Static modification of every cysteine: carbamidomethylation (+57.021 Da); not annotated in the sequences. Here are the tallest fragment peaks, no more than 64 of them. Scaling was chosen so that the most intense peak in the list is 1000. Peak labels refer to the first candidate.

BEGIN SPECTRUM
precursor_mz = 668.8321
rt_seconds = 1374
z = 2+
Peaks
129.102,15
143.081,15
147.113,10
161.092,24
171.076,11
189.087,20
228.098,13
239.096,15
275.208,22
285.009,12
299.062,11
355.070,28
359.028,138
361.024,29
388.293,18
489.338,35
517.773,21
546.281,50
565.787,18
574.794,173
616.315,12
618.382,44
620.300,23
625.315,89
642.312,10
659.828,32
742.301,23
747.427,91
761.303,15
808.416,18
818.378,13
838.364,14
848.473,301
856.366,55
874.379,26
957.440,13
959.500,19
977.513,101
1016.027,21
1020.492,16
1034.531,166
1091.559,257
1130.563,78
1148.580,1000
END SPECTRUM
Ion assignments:
1148.580 y(11)
848.473 y(7)
1091.559 y(10)
574.794 y(11)^2
1034.531 y(9)
977.513 y(8)
747.427 y(6)
625.315 y(12)^2
1130.563 y(11)-18
546.281 y(10)^2
618.382 y(5)
489.338 y(4)
659.828 precursor-18^2
161.092 a(2)
275.208 y(2)
517.773 y(9)^2
189.087 b(2)
959.500 y(8)-18
388.293 y(3)
565.787 y(11)-18^2
129.102 y(1)-18
228.098 b(3)-18
616.315 y(12)-18^2
171.076 b(2)-18
147.113 y(1)
Best match: STGGGETEETLKK, 99%
Modified residues: none; Precursor error: -1.6 ppm; Backbone bonds with an ion: 12 of 12; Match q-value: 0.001; From protein: Periostin (POSTN, Q15063); Precursor neutral mass: 1335.650 Da; Residues whose order the peaks leave open: none

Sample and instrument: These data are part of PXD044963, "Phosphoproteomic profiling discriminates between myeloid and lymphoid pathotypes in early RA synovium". Source organism: Homo sapiens. Sample conditions: material: synovial tissue biopsy; clinical group: rheumatoid arthritis, lymphoid pathotype; treatment: none (treatment-naive); extract: total proteome. Cleavage enzyme: trypsin. What were the spectra measured on? Q Exactive.